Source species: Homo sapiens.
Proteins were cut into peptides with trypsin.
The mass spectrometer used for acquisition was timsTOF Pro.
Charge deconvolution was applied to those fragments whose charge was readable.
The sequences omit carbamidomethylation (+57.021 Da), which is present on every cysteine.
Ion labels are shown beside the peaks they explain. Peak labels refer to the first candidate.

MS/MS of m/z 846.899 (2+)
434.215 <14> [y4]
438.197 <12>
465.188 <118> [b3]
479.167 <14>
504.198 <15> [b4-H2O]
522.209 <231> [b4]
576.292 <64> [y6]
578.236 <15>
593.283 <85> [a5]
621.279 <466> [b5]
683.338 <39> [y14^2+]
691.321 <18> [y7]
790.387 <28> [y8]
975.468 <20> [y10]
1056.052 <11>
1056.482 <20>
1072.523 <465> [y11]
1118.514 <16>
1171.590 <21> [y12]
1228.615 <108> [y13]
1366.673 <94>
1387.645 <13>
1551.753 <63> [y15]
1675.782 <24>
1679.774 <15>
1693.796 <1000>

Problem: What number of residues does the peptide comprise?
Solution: Length: 16 residues.

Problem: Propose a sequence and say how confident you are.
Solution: (+26)-DWHGVPGQVDAAMAGR
Assignment confidence: very likely

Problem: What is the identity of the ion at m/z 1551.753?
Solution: The peak at m/z 1551.753 belongs to y15, i.e. the last 15 residues (WHGVPGQVDAAMAGR), charge 1+.